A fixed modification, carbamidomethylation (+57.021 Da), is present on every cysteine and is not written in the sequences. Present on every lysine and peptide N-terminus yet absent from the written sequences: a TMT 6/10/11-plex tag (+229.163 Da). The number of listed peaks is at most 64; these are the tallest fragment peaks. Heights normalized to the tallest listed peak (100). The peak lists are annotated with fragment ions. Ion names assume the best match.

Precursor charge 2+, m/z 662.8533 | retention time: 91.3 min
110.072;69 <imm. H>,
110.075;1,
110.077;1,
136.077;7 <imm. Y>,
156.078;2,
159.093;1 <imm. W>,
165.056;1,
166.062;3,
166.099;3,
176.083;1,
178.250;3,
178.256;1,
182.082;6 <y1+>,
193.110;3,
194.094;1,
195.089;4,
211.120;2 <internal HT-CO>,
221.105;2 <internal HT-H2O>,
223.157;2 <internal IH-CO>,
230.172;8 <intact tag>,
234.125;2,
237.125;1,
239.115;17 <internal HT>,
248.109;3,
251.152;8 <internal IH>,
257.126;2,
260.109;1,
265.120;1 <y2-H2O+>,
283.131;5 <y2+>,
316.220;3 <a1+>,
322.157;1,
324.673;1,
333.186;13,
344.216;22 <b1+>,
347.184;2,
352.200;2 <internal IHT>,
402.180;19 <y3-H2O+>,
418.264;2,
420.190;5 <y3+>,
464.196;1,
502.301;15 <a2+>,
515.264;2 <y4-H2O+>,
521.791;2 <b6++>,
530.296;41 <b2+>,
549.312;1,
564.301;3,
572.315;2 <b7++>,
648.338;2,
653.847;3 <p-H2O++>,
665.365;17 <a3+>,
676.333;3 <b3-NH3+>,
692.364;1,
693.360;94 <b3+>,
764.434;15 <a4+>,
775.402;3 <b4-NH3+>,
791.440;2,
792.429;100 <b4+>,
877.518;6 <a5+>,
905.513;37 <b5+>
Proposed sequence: NWYVIHTY 99%
Modified residues: only the fixed ones
Molecular formula: C62[13C]4H90N13[15N]O15
Theoretical neutral mass: 1323.6815 Da
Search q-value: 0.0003
Species: Desulfitobacterium hafniense
Order taken from the database: none

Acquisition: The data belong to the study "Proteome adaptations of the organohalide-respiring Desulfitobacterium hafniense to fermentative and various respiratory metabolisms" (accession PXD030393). Taxonomy: Desulfitobacterium hafniense DCB-2. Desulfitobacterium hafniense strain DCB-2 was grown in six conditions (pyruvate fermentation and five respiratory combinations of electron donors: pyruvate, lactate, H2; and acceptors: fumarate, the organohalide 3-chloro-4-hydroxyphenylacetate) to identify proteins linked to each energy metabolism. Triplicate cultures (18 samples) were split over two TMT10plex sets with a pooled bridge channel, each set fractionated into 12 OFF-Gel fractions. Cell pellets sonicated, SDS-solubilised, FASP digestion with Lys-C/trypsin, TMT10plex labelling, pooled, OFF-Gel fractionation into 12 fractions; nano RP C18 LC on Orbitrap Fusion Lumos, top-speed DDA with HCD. Sample conditions: strain: DCB-2; material: cells; extract: OFF-Gel peptide fraction; fraction: 10. The enzyme used for digestion was trypsin. Note that the data were acquired on Orbitrap Fusion Lumos with HCD fragmentation.